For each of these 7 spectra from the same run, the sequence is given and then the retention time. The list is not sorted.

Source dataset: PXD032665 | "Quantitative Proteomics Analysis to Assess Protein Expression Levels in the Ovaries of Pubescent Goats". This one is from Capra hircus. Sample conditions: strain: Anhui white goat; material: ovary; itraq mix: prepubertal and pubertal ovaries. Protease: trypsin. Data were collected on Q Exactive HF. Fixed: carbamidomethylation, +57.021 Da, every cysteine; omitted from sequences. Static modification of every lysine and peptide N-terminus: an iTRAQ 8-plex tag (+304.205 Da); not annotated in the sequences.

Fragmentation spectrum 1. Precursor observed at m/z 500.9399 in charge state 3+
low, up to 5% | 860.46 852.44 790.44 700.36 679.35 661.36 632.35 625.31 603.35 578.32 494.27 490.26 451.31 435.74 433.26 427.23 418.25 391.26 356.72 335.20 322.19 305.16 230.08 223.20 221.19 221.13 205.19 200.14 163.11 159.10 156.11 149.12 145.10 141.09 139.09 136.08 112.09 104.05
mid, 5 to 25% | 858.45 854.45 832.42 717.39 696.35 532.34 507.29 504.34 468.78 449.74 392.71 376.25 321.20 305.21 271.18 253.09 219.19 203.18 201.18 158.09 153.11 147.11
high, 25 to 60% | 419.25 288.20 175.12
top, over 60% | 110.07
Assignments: 175.12 y1, 288.20 y2, 490.26 y4, 603.35 y5, 717.39 y6, 832.42 y7, 419.25 b1, 532.34 b2, 335.20 b3 2+, 392.71 b4 2+, 449.74 b5 2+, 158.09 y1-NH3, 271.18 y2-NH3, 700.36 y6-NH3, 391.26 a1, 504.34 a2, 230.08 DN internal, 253.09 HD internal, 110.07 immonium H, 112.09 immonium R-NH3
Likeliest peptide: NLHDNLSDLR (very high)
Retention time: 31.3 min

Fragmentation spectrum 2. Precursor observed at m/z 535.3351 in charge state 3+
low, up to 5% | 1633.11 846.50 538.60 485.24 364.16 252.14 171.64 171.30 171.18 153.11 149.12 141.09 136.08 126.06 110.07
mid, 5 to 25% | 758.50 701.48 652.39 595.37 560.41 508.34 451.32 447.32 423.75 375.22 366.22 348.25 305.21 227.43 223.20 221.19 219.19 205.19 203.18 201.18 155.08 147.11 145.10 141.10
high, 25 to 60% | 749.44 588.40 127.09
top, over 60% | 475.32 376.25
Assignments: 451.32 y1, 508.34 y2, 595.37 y3, 652.39 y4, 749.44 y5, 375.22 y5 2+, 846.50 y6, 423.75 y6 2+, 376.25 b1, 475.32 b2, 588.40 b3, 701.48 b4, 758.50 b5, 366.22 y5-H2O 2+, 348.25 a1, 447.32 a2, 560.41 a3, 127.09 GP-CO internal, 155.08 GP internal, 305.21 cleaved tag
Likeliest peptide: AVILGPPGSGK (very high)
Retention time: 38.2 min

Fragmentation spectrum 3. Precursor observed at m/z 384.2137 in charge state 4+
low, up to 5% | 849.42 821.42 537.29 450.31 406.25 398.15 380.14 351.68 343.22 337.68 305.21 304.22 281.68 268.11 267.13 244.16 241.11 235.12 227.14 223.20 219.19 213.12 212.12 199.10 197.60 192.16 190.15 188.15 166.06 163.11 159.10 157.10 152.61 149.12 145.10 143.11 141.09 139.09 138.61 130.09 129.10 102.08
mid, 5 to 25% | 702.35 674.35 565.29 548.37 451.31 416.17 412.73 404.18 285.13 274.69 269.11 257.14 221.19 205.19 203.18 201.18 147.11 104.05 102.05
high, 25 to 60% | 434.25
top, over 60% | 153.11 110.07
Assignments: 451.31 y1, 548.37 y2, 274.69 y2 2+, 343.22 y3 2+, 434.25 b1, 565.29 b2, 702.35 b3, 351.68 b3 2+, 849.42 b4, 406.25 a1, 537.29 a2, 674.35 a3, 821.42 a4, 235.12 HP internal, 257.14 HF-CO internal, 285.13 HF internal, 416.17 MHF internal, 102.05 immonium E, 104.05 immonium M, 110.07 immonium H, 305.21 cleaved tag
Likeliest peptide: EMHFHPK (very high)
Retention time: 25.6 min

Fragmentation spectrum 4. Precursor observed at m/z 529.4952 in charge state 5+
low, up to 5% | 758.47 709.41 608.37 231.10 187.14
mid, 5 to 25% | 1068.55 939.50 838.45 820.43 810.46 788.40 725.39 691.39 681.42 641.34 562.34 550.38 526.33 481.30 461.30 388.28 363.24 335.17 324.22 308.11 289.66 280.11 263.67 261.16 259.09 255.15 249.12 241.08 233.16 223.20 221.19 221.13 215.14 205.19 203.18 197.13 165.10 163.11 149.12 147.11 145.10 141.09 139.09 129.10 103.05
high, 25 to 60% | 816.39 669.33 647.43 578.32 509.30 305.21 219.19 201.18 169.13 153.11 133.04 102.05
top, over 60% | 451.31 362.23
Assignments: 451.31 y1, 550.38 y2, 647.43 y3, 324.22 y3 2+, 362.23 b1, 509.30 b2, 669.33 b3, 816.39 b4, 758.47 y4-H2O, 481.30 a2, 641.34 a3, 788.40 a4, 681.42 TFK internal, 691.39 KEE internal, 709.41 FKE internal, 810.46 TFKE internal, 820.43 KEEE internal, 838.45 FKEE internal, 102.05 immonium E, 133.04 immonium C(cam), 305.21 cleaved tag
Likeliest peptide: GFCFITFKEEEPVK (very high)
Retention time: 48.9 min

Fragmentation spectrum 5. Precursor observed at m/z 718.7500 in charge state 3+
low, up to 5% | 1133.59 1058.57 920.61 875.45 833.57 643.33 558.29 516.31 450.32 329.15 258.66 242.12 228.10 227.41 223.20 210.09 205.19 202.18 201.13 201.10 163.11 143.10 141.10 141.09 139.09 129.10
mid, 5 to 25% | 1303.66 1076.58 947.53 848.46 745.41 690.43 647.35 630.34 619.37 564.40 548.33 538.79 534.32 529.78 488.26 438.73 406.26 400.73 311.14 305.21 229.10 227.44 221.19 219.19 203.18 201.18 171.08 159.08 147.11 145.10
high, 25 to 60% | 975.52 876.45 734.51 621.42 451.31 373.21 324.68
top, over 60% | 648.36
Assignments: 451.31 y1, 564.40 y2, 621.42 y3, 734.51 y4, 833.57 y5, 920.61 y6, 406.26 b1, 534.32 b2, 648.36 b3, 745.41 b4, 876.45 b5, 975.52 b6, 1076.58 b7, 1133.59 b8, 516.31 b2-H2O, 1303.66 b10-H2O, 848.46 a5, 947.53 a6, 159.08 TG internal, 201.10 PM-CO internal, 229.10 PM internal, 305.21 cleaved tag
Likeliest peptide: TQNPMVTGTSVLGLK (very high)
Retention time: 45.9 min

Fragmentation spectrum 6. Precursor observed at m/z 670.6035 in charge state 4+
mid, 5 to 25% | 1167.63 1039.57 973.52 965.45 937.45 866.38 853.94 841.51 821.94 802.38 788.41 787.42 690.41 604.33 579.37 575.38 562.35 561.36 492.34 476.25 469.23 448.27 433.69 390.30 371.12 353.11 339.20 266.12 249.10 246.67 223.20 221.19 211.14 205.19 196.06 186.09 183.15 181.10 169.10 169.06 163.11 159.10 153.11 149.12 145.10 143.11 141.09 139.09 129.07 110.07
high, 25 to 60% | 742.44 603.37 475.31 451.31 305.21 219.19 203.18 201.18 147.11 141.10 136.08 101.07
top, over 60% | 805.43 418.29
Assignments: 451.31 y1, 579.37 y2, 742.44 y3, 841.51 y4, 853.94 y11 2+, 418.29 b1, 475.31 b2, 603.37 b3, 690.41 b4, 805.43 b5, 973.52 b7, 561.36 y2-H2O, 562.35 y2-NH3, 1039.57 y6-CH4SO, 1167.63 y7-CH4SO, 821.94 y11-CH4SO 2+, 787.42 b5-H2O, 788.41 b5-NH3, 390.30 a1, 575.38 a3, 141.10 PA-CO internal, 169.10 PA internal, 183.15 PL-CO internal, 186.09 GQ internal, 211.14 PL internal, 266.12 QH internal, 339.20 PLQ internal, 101.07 immonium Q, 110.07 immonium H, 136.08 immonium Y, 305.21 cleaved tag
Likeliest peptide: LGQSDPAPLQHQM[Oxidation]DVYQK (very high)
Retention time: 34.2 min

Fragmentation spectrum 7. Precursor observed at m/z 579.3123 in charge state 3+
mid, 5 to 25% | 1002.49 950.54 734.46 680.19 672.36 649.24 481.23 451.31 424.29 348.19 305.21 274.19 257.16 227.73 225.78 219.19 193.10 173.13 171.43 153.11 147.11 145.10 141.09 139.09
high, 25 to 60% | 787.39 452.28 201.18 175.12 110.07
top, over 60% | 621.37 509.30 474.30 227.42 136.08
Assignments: 175.12 y1, 274.19 y2, 474.30 y4, 621.37 y5, 734.46 y6, 452.28 b1, 509.30 b2, 672.36 b3, 787.39 b4, 1002.49 b6, 257.16 y2-NH3, 424.29 a1, 136.08 immonium Y, 305.21 cleaved tag
Likeliest peptide: FGYDTNLFTVVR (very high)
Retention time: 54.5 min